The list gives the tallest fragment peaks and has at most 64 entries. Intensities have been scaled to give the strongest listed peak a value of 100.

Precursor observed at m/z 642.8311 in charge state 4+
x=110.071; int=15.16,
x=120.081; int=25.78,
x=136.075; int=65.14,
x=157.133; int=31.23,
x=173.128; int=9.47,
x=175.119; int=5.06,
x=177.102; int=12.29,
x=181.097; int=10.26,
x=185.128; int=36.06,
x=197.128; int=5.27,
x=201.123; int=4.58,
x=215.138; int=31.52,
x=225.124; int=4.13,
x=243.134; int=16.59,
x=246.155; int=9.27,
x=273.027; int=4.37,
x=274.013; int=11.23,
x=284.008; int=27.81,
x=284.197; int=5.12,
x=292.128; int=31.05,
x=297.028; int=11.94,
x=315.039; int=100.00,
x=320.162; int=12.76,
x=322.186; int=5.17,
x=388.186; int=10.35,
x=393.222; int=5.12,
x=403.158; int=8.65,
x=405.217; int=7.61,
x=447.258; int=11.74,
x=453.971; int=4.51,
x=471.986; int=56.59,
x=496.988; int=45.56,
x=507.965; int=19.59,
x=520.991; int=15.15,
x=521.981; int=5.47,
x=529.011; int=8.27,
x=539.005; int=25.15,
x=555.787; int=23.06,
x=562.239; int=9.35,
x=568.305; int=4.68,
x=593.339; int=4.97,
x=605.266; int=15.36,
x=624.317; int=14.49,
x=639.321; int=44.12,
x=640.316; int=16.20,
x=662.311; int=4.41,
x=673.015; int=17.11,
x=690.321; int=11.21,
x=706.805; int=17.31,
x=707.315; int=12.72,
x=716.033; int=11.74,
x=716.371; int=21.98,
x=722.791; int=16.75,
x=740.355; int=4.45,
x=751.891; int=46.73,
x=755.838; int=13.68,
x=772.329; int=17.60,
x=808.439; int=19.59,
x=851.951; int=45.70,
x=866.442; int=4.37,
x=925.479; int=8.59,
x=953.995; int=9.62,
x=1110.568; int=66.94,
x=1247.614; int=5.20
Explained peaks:
y1 175.12
y5 639.32
y5(2+) 320.16
y7 866.44
y9 1110.57
y9(2+) 555.79
y10 1247.61
y10(2+) 624.32
y12(2+) 716.37
y13(2+) 751.89
y14(2+) 808.44
y15(2+) 851.95
y15(3+) 568.31
y16(2+) 925.48
y17(2+) 954.00
b2 243.13
b5 662.31
b2-H2O 225.12
b3-H2O 388.19
a2 215.14
int LA-CO 157.13
int SL-CO 173.13
int LA 185.13
int SL 201.12
int YQ 292.13
int ALH 322.19
int AALH 393.22
Imm-H 110.07
Imm-F 120.08
Imm-Y 136.08
Candidate: ELYQQGFSLAALHPFVQPTHER
Probability: 99%
Modifications: none; Chemical formula: C118H174N32O33; Calculated mass: 2567.2921 Da; Error: +1.2 ppm; Matched intensity: 52%; Protein match: Raftlin (RFTN1, Q14699); Residues: 71-92; Taxon: Homo sapiens; Precursor neutral mass: 2567.295 Da; Residues whose order the peaks leave open: E1-L2, Y3-Q5, A11-L12, P14-F15, V16-Q17, P18-E21

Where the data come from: Sample: Homo sapiens. Fragmented using HCD.